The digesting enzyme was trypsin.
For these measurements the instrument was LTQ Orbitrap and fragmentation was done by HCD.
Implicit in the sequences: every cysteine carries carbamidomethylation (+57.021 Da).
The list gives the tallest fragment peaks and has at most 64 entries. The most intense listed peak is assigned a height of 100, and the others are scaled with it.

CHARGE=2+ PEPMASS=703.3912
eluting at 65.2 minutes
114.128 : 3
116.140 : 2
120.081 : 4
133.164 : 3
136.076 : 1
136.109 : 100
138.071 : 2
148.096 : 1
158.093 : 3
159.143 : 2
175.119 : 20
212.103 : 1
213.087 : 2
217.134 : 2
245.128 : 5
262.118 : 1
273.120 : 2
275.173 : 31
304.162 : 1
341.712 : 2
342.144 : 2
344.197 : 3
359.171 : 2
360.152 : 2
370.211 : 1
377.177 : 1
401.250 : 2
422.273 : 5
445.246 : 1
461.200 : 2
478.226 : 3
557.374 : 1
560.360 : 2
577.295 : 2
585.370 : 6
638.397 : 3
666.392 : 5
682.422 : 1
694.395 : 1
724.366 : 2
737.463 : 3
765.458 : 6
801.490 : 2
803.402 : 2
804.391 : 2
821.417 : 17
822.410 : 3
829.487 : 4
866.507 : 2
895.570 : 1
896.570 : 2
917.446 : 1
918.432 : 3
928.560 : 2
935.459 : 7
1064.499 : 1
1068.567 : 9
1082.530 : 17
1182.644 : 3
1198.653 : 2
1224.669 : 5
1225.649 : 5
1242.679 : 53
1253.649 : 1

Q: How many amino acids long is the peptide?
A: The peptide has 11 residues.

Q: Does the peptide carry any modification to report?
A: Yes, report a deuterated dimethyl label on the N-terminus and a deuterated dimethyl label on K2.

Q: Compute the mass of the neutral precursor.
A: 1404.768 Da, i.e. (m/z − 1.00728) × 2.

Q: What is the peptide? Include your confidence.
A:
#1 [+32.0564]-MK[+32.0564]FNPFVTSDR, probability 90%

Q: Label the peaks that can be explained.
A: 120.081 (immonium F) | 136.109 (a1) | 158.093 (y1-NH3) | 175.119 (y1) | 212.103 (internal NP) | 217.134 (internal PF-CO) | 245.128 (internal PF) | 262.118 (internal FN) | 273.120 (y2-NH3) | 341.712 (b5²⁺) | 344.197 (internal PFV) | 359.171 (y3-H2O) | 360.152 (y3-NH3) | 377.177 (y3) | 422.273 (internal K[+32.0564]FN) | 445.246 (internal PFVT) | 461.200 (y4-NH3) | 478.226 (y4) | 557.374 (a4) | 577.295 (y5) | 585.370 (b4) | 682.422 (b5) | 694.395 (precursor-H2O²⁺) | 724.366 (y6) | 801.490 (a6) | 803.402 (y7-H2O) | 804.391 (y7-NH3) | 821.417 (y7) | 829.487 (b6) | 917.446 (y8-H2O) | 918.432 (y8-NH3) | 928.560 (b7) | 935.459 (y8) | 1082.530 (y9) | 1224.669 (y10-H2O) | 1225.649 (y10-NH3) | 1242.679 (y10)